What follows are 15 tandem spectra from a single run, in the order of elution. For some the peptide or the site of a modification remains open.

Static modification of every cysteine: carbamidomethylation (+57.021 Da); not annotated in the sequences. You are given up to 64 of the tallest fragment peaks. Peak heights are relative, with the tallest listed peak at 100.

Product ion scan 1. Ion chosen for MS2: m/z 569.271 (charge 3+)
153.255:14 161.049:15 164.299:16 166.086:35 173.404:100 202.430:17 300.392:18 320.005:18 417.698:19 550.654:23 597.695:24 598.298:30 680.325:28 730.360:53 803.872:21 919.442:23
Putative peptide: VM[+15.9949]TYYLYHTTNAGR, 90%
From protein: Ycf48-like protein (hcf1364, A0A0D8FQT2); Measured neutral mass: 1704.791 Da
Explained peaks: 598.298 -> y10(2+) | 730.360 -> y12(2+) | 803.872 -> y13(2+) | 919.442 -> y8

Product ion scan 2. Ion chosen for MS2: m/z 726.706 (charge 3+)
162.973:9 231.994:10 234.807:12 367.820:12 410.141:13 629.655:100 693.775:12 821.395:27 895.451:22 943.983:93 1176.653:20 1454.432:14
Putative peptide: KYPPECLNPSYHYLAVVK, 60%
Measured neutral mass: 2177.096 Da
Explained peaks: 629.655 -> y16(3+) | 895.451 -> y15(2+) | 943.983 -> y16(2+) | 1176.653 -> y10

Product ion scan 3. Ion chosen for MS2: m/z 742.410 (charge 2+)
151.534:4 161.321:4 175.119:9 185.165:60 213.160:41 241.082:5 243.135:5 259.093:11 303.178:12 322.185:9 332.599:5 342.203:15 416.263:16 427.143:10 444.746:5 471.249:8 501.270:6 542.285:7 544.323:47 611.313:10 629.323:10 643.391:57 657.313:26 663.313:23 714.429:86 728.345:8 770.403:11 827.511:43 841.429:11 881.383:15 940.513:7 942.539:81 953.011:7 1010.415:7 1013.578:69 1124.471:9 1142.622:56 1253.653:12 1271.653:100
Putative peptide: VIEEADLAVQIQR, 99%
From protein: Glutamate-1-semialdehyde 2,1-aminomutase (hemL, A0A0D8FXG7); Measured neutral mass: 1482.805 Da
Explained peaks: 175.119 -> y1 | 185.165 -> a2 | 213.160 -> b2 | 241.082 -> int EE-H2O | 243.135 -> int IE | 259.093 -> int EE | 303.178 -> y2 | 342.203 -> b3 | 416.263 -> y3 | 471.249 -> b4 | 542.285 -> b5 | 544.323 -> y4 | 643.391 -> y5 | 657.313 -> b6 | 714.429 -> y6 | 770.403 -> b7 | 827.511 -> y7 | 841.429 -> b8 | 940.513 -> b9 | 942.539 -> y8 | 1013.578 -> y9 | 1142.622 -> y10 | 1253.653 -> y11-H2O | 1271.653 -> y11

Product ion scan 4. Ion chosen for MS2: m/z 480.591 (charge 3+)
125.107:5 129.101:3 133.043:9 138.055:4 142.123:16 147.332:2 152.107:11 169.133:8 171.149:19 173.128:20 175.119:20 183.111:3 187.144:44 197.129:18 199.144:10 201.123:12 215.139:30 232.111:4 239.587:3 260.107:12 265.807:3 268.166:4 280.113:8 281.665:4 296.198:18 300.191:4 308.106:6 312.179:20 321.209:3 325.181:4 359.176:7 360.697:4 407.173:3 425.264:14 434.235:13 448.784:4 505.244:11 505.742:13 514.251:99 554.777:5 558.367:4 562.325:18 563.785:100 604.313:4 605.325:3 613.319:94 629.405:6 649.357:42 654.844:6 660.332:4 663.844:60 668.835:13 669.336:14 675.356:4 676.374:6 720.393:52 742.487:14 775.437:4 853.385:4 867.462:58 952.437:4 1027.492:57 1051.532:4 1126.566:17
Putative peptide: LTVVCFASHLHR, 99%
From protein: Ribonuclease J 1 (rnjA, A0A0D8FVU2); Measured neutral mass: 1438.751 Da
Explained peaks: 133.043 -> imm(C(cam)) | 171.149 -> int VV-CO | 173.128 -> int TV-CO | 175.119 -> y1 | 187.144 -> a2 | 197.129 -> b2-H2O | 199.144 -> int VV | 201.123 -> int TV | 215.139 -> b2 | 232.111 -> int VC-CO | 260.107 -> int VC | 280.113 -> int CF-CO | 281.665 -> y4(2+) | 296.198 -> b3-H2O | 300.191 -> int TVV | 308.106 -> int CF | 312.179 -> y2 | 325.181 -> y5(2+) | 359.176 -> int VVC | 360.697 -> y6(2+) | 407.173 -> int VCF | 425.264 -> y3 | 434.235 -> y7(2+) | 505.244 -> y8-H2O(2+) | 505.742 -> y8-NH3(2+) | 514.251 -> y8(2+) | 554.777 -> y9-H2O(2+) | 562.325 -> y4 | 563.785 -> y9(2+) | 604.313 -> y10-H2O(2+) | 613.319 -> y10(2+) | 649.357 -> y5 | 654.844 -> y11-H2O(2+) | 663.844 -> y11(2+) | 720.393 -> y6 | 867.462 -> y7 | 1027.492 -> y8 | 1126.566 -> y9

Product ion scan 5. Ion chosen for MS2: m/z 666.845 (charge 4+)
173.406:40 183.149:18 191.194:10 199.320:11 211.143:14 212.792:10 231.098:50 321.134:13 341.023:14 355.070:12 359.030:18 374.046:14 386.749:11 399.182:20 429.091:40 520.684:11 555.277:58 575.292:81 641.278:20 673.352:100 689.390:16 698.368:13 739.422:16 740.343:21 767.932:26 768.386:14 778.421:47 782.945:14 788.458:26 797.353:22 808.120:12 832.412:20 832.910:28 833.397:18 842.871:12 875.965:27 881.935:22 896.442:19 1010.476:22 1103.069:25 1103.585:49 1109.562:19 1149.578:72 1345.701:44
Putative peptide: HIDAGM[+15.9949]VGVNVPIPVPVAYHSFGGSK, 90%
From protein: methylmalonate-semialdehyde dehydrogenase (CoA acylating) (bauC, A0A0D8FXH6); Measured neutral mass: 2663.351 Da
Explained peaks: 183.149 -> int PI-CO | 211.143 -> int PI | 399.182 -> b8(2+) | 555.277 -> b11(2+) | 575.292 -> y11(2+) | 641.278 -> b6 | 673.352 -> y13(2+) | 740.343 -> b7 | 778.421 -> y15(2+) | 797.353 -> b8 | 875.965 -> y17-H2O(2+) | 896.442 -> b9 | 1010.476 -> b10 | 1109.562 -> b11 | 1149.578 -> y11 | 1345.701 -> y13

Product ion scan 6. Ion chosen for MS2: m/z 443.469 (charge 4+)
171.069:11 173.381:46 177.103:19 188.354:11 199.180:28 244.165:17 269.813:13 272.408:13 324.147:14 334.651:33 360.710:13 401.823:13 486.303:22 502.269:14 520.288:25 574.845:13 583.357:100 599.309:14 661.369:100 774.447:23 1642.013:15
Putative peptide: GFHWGM[+15.9949]ATFHPTLPR, 90%
From protein: Putative oxidoreductase (FEAC_05060, A0A0D8FWX2); Measured neutral mass: 1769.847 Da
Explained peaks: 177.103 -> a2 | 324.147 -> b3-H2O | 360.710 -> y6(2+) | 486.303 -> y4 | 520.288 -> y9(2+) | 583.357 -> y5

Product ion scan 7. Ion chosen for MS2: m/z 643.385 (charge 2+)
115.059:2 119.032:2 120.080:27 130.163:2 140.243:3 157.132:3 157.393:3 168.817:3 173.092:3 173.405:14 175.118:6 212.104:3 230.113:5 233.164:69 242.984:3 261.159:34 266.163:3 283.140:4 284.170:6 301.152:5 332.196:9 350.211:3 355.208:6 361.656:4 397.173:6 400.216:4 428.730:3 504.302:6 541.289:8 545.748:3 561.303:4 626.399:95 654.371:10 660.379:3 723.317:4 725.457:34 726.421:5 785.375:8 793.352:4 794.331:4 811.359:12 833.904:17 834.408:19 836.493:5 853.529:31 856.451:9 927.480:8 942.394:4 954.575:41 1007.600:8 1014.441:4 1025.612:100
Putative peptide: FIATQVPQILR, 99%
From protein: Cell division ATP-binding protein FtsE (ftsE, A0A0D8FVD8); Measured neutral mass: 1284.755 Da
Explained peaks: 120.080 -> imm(F) | 173.092 -> int AT | 175.118 -> y1 | 212.104 -> int TQ-H2O | 230.113 -> int TQ | 233.164 -> a2 | 261.159 -> b2 | 283.140 -> int ATQ-H2O | 301.152 -> int ATQ | 332.196 -> b3 | 504.302 -> y9-H2O(2+) | 561.303 -> b5 | 626.399 -> y5 | 660.379 -> b6 | 725.457 -> y6 | 836.493 -> y7-NH3 | 853.529 -> y7 | 954.575 -> y8 | 1007.600 -> y9-H2O | 1025.612 -> y9

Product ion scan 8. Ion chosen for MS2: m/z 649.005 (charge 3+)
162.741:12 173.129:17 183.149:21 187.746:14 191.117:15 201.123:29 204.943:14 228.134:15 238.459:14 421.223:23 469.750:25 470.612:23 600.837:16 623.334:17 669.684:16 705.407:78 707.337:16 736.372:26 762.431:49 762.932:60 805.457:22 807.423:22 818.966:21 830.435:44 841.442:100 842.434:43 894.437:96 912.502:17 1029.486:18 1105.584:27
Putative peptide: AFPHIFQPLSAM[+15.9949]NSQIK, 90%
From protein: Uncharacterized protein (FEAC_18960, A0A0D8FVY4); Measured neutral mass: 1943.993 Da
Explained peaks: 191.117 -> a2 | 421.223 -> b7(2+) | 469.750 -> b8(2+) | 623.334 -> int PHIFQ | 736.372 -> y6 | 830.435 -> y8-CH4SO | 841.442 -> b7 | 894.437 -> y8

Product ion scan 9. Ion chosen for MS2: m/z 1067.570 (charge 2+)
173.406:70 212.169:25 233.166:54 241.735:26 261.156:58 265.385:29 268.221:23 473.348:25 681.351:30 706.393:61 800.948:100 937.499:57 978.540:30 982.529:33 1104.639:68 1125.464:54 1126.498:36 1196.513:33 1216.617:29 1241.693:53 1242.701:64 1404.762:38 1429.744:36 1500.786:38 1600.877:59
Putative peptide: FIASDPVYHSVLVAQFVNK, 90%
From protein: Small ribosomal subunit protein uS7 (rpsG, A0A0D8FWS8); Measured neutral mass: 2133.125 Da
Explained peaks: 233.166 -> a2 | 261.156 -> b2 | 706.393 -> y6 | 800.948 -> y14(2+) | 937.499 -> b17(2+) | 1104.639 -> y10 | 1216.617 -> b11 | 1241.693 -> y11 | 1242.701 -> y11 isotope | 1404.762 -> y12 | 1600.877 -> y14

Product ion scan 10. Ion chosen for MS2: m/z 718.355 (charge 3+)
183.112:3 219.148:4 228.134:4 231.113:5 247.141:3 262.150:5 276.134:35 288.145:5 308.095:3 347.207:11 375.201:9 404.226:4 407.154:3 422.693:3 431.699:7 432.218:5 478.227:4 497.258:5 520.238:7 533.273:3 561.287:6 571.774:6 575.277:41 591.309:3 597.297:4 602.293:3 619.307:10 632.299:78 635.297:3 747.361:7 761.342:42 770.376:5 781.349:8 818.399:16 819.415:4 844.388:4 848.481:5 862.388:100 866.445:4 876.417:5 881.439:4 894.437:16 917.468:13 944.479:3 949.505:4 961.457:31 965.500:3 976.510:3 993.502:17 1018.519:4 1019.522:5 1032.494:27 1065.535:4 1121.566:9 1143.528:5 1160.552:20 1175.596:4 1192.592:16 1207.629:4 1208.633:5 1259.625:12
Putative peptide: GAFVGGEYLVQAVTEGPSESR, 99%
From protein: 4-(Hydroxymethyl)benzenesulfonate dehydrogenase TsaD1 (tsaD1, A0A0D8FVS9); Measured neutral mass: 2152.043 Da
Explained peaks: 228.134 -> int VQ | 262.150 -> y2 | 276.134 -> b3 | 288.145 -> y5(2+) | 347.207 -> a4 | 375.201 -> b4 | 404.226 -> a5 | 407.154 -> int GGEY | 422.693 -> y8-H2O(2+) | 431.699 -> y8(2+) | 432.218 -> b5 | 478.227 -> y4 | 571.774 -> y11-H2O(2+) | 575.277 -> y5 | 632.299 -> y6 | 761.342 -> y7 | 781.349 -> b8 | 844.388 -> y8-H2O | 862.388 -> y8 | 866.445 -> a9 | 876.417 -> b9-H2O | 894.437 -> b9 | 961.457 -> y9 | 993.502 -> b10 | 1032.494 -> y10 | 1121.566 -> b11 | 1143.528 -> y11-NH3 | 1160.552 -> y11 | 1192.592 -> b12 | 1259.625 -> y12

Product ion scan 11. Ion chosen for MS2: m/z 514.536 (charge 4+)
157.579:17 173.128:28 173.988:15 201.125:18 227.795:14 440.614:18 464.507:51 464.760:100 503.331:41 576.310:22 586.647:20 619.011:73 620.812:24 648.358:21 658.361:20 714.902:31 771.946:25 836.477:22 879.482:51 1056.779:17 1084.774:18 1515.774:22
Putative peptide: LSPSELIAHFNETISLRK, 90%
From protein: Uncharacterized protein (FEAC_13850, A0A0D8FUC5); Measured neutral mass: 2054.115 Da
Explained peaks: 173.128 -> a2 | 201.125 -> b2 | 464.507 -> y16(4+) | 464.760 -> y16(4+) isotope | 503.331 -> y4 | 619.011 -> y16(3+) | 658.361 -> y11(2+) | 714.902 -> y12(2+) | 879.482 -> y15(2+)

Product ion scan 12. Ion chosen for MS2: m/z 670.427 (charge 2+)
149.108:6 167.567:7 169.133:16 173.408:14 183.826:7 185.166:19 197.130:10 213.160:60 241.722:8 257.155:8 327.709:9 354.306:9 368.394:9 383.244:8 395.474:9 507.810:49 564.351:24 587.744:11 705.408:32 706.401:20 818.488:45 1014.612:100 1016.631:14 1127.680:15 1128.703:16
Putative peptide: IVLPVLGVNLFR, 90%
From protein: GIY-YIG domain-containing protein (FEAC_14220, A0A0D8FUK1); Measured neutral mass: 1338.839 Da
Explained peaks: 169.133 -> int PV-CO | 185.166 -> a2 | 197.130 -> int PV | 213.160 -> b2 | 507.810 -> y9(2+) | 564.351 -> y10(2+) | 705.408 -> y6 | 818.488 -> y7 | 1014.612 -> y9

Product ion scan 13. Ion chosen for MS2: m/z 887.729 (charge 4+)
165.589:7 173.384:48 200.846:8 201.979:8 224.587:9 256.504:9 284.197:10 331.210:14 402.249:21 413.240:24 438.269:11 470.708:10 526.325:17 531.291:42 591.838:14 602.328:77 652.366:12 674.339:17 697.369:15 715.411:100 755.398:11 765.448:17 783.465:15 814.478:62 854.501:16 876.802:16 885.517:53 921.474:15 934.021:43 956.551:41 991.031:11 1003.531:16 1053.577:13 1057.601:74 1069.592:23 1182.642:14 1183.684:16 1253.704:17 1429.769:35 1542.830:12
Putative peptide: VALEIGSIASQLAEQGNPNLIGDSITAAVLAEAGVR, 99%
From protein: Formiminotransferase-cyclodeaminase (FEAC_16140, A0A0D8FTS9); Measured neutral mass: 3546.887 Da
Explained peaks: 284.197 -> b3 | 331.210 -> y3 | 402.249 -> y4 | 413.240 -> b4 | 438.269 -> int PNLI | 526.325 -> b5 | 531.291 -> y5 | 602.328 -> y6 | 652.366 -> b7-H2O | 715.411 -> y7 | 765.448 -> b8-H2O | 783.465 -> b8 | 814.478 -> y8 | 854.501 -> b9 | 885.517 -> y9 | 934.021 -> y19(2+) | 956.551 -> y10 | 1057.601 -> y11 | 1069.592 -> b11 | 1253.704 -> b13 | 1429.769 -> y15

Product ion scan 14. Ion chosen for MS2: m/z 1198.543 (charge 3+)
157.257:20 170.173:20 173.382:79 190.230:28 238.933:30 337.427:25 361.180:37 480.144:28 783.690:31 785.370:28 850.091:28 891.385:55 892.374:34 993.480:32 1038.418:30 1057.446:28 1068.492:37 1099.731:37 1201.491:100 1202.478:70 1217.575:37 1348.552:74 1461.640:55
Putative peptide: ASFNAADEGLAGIQQLAGDATMLFYM[+15.9949]SDEAQEGR, 60%
Measured neutral mass: 3592.607 Da
Explained peaks: 361.180 -> y3 | 891.385 -> y8 | 1038.418 -> y9 | 1201.491 -> y10 | 1217.575 -> b13 | 1348.552 -> y11 | 1461.640 -> y12

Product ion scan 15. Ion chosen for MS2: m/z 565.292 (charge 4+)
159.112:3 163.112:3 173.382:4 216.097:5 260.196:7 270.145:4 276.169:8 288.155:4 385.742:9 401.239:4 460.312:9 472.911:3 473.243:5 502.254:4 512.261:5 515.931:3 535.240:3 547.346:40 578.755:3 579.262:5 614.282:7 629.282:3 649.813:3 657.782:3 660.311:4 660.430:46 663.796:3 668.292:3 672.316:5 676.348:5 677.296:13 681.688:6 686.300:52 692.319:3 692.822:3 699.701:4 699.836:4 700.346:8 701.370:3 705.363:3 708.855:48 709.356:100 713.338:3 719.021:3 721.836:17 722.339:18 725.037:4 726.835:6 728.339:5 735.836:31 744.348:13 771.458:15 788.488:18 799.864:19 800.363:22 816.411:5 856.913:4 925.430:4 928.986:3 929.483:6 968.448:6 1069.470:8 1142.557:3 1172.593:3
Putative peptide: SGASVETHYHSTGGVQLSSIIK, 99%
From protein: Uncharacterized protein (FEAC_18960, A0A0D8FVY4); Measured neutral mass: 2257.139 Da
Explained peaks: 216.097 -> b3 | 260.196 -> y2 | 270.145 -> int LSS-H2O | 288.155 -> int LSS | 385.742 -> y7-H2O(2+) | 401.239 -> int LSSI | 460.312 -> y4 | 535.240 -> b10(2+) | 547.346 -> y5 | 578.755 -> b11(2+) | 579.262 -> b11(2+) isotope | 614.282 -> b7-H2O | 629.282 -> b12(2+) | 657.782 -> b13(2+) | 660.430 -> y6 | 677.296 -> b14-H2O(2+) | 681.688 -> y19(3+) | 686.300 -> b14(2+) | 705.363 -> y20(3+) | 726.835 -> b15-H2O(2+) | 735.836 -> b15(2+) | 771.458 -> y7-NH3 | 788.488 -> y7 | 799.864 -> b16(2+) | 800.363 -> b16(2+) isotope | 928.986 -> y17(2+) | 929.483 -> y17(2+) isotope | 1069.470 -> b10

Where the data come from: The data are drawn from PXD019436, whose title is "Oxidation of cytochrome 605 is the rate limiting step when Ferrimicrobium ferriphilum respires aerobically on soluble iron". Source species: Ferrimicrobium acidiphilum DSM 19497. The sample: strain: DSM 19497; material: cells. Digested with trypsin. Spectra were acquired by HCD fragmentation; the instrument was Orbitrap Fusion.